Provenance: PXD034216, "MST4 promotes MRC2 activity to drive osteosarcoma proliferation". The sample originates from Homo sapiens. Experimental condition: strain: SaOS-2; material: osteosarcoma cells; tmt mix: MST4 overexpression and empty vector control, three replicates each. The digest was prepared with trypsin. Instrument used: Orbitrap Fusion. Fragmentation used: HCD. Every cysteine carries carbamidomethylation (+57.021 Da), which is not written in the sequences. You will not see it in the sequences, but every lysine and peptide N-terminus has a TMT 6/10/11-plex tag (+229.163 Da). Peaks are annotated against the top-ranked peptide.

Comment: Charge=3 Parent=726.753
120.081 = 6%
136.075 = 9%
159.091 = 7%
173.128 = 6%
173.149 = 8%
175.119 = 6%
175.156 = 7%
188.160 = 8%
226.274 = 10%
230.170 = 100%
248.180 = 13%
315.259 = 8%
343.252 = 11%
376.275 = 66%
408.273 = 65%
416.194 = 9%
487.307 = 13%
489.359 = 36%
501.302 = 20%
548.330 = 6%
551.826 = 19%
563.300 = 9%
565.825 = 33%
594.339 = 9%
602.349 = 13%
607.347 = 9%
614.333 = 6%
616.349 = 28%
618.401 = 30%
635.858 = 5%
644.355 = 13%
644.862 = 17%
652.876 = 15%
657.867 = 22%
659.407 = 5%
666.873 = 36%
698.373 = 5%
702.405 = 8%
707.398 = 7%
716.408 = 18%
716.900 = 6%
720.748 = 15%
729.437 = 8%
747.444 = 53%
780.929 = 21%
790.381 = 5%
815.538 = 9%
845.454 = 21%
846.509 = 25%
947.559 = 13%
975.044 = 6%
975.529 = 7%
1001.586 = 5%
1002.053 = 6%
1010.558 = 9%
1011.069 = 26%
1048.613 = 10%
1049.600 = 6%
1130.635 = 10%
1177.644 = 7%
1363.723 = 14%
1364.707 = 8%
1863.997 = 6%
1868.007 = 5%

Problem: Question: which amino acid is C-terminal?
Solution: Lysine (K)

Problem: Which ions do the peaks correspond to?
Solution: y1 +K at 376.28, y2 +I at 489.36, y3 +E at 618.40, y4 +E at 747.44, y5 +V at 846.51, y6 +T at 947.56, y7 +T at 1048.61, y8 +E at 1177.64, y10 +GE at 1363.72, b1 +L at 343.25, b3 +KD at 815.54, b3++ at 408.27, b5++ +GE at 501.30, b6 +E at 1130.64, b6++ at 565.83, b7++ +T at 616.35, b8++ +T at 666.87, b9++ +V at 716.41, b10++ +E at 780.93, b11++ +E at 845.45, y4-H2O at 729.44, b7-H2O++ at 607.35, b8-H2O++ at 657.87, b9-H2O++ at 707.40, a1 at 315.26, precursor-H2O+++ at 720.75, cleaved tag at 230.17

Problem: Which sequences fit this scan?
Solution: LKDGEETTVEEIK
Estimated probability: 99%
Could also be: none

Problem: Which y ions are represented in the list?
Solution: y1, y2, y3, y4, y5, y6, y7, y8 and y10.

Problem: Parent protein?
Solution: Medium-chain acyl-CoA ligase ACSF2, mitochondrial (ACSF2, Q96CM8), residues 558 to 570.